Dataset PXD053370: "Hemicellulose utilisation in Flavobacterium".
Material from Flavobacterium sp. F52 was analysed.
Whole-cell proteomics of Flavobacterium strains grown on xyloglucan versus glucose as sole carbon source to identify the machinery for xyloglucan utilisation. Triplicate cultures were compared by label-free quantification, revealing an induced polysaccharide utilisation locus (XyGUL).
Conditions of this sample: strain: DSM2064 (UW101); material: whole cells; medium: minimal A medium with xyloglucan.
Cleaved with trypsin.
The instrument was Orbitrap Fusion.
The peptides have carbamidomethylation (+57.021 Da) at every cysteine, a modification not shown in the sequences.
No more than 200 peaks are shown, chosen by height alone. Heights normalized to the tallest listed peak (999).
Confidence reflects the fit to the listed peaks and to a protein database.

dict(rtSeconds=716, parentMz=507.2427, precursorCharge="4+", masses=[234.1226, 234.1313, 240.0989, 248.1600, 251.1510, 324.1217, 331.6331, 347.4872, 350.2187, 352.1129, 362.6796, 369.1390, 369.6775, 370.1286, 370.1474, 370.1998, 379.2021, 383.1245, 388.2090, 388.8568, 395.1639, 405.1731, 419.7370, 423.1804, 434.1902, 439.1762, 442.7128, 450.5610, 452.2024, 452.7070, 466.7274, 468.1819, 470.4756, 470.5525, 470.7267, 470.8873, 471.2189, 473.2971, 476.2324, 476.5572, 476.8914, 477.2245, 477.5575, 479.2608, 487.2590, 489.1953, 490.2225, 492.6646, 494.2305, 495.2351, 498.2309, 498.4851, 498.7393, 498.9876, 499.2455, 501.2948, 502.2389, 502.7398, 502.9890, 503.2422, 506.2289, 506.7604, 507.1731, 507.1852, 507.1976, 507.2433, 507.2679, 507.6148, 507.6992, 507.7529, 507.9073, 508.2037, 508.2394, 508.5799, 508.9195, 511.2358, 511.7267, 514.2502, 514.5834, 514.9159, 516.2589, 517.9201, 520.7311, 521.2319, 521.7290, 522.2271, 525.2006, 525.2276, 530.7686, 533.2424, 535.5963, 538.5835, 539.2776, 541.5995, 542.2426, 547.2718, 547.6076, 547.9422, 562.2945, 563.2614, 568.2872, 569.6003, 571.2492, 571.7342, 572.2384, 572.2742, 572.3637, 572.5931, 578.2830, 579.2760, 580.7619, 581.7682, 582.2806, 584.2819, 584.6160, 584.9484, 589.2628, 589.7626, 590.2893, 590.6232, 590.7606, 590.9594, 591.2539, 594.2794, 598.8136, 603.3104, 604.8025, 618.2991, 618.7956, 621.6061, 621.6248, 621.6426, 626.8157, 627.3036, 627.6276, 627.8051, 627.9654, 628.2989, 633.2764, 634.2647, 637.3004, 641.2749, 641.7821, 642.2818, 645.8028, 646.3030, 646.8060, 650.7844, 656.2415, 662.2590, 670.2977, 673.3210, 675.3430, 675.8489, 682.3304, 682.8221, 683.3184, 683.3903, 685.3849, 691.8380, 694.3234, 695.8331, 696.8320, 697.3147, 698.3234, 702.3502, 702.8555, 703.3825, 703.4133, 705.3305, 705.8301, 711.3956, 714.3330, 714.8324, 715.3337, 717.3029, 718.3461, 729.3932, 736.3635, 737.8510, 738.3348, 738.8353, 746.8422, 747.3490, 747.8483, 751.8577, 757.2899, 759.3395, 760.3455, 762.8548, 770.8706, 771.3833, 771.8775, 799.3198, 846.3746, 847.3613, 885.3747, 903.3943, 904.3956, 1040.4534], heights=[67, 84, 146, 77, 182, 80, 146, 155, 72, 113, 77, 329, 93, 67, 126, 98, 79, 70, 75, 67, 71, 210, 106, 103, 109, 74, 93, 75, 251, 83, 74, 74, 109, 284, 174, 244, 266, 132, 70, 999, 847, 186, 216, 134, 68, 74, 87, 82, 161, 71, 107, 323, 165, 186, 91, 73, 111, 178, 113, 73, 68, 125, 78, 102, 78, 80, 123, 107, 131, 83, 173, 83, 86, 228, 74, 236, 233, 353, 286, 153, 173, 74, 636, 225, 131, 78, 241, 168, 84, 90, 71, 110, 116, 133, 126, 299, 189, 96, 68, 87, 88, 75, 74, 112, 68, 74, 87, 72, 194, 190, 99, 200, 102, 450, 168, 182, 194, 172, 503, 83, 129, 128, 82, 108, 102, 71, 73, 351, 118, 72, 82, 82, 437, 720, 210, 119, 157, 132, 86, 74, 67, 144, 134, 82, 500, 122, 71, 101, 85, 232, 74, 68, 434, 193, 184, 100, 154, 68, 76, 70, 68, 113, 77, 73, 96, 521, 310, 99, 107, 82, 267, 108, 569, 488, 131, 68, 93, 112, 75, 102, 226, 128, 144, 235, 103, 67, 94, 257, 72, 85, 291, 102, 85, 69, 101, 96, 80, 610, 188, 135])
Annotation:
- y2 +TK, 248.1600
- y3 +M, 379.2021
- y4 +H, 516.2589
- y7 +GGE, 759.3395
- y8 +S, 846.3746
- y9 +G, 903.3943
- y9(2+), 452.2024
- y10 +H, 1040.4534
- y10(2+), 520.7311
- y10(3+), 347.4872
- y11(2+) +H, 589.2628
- y12(2+) +L, 645.8028
- y13(2+) +H, 714.3330
- y13(3+), 476.5572
- y14(2+) +I, 770.8706
- y14(3+), 514.2502
- y15(3+) +V, 547.2718
- y16(3+) +E, 590.2893
- b6, 736.3635
- y9-H2O, 885.3747
- y10-H2O(2+), 511.7267
- y13-H2O(2+), 705.3305
- b2-H2O, 240.0989
- b3-H2O, 369.1390
- b3-NH3, 370.1286
- b5-NH3, 582.2806
- b6-H2O, 718.3461
- b13-H2O(2+), 682.3304
- b13-NH3(2+), 682.8221
- b14-H2O(2+), 746.8422
- b14-NH3(2+), 747.3490
- p-H2O(4+), 502.7398
- p-NH3(4+), 502.9890
- p(4+), 507.2433
- internal IH, 251.1510
- internal VIH, 350.2187
- internal HLH, 388.2090
- internal EVIH, 479.2608
- internal IHLH, 501.2948
- y9(2+) 13C, 452.7070
- y13(3+) 13C, 476.8914
- y13(3+) 13C2, 477.2245
- y13(3+) 13C3, 477.5575
- p-NH3(4+) 13C, 503.2422
- y14(3+) 13C, 514.5834
- y14(3+) 13C2, 514.9159
- y10(2+) 13C, 521.2319
- y10(2+) 13C2, 521.7290
- y10(2+) 13C3, 522.2271
- y15(3+) 13C, 547.6076
- y15(3+) 13C2, 547.9422
- y11(2+) 13C, 589.7626
- y16(3+) 13C, 590.6232
- y16(3+) 13C2, 590.9594
- y12(2+) 13C, 646.3030
- y12(2+) 13C2, 646.8060
- b13-NH3(2+) 13C, 683.3184
- y13(2+) 13C, 714.8324
- y13(2+) 13C2, 715.3337
- b14-NH3(2+) 13C, 747.8483
- y7 13C, 760.3455
- y9 13C, 904.3956
Proposed sequence: EQEVIHLHHGSGGEHMTK
Est. probability: 99%
Not ruled out: -
Molecular formula: C85H132N28O28S
Error: -3.4 ppm
Intensity explained: 42%
Bond coverage: 13 of 17
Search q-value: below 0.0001
Precursor neutral mass: 2024.942 Da
Order not fixed by the main ion series: E1-Q2, G12-E14, T17-K18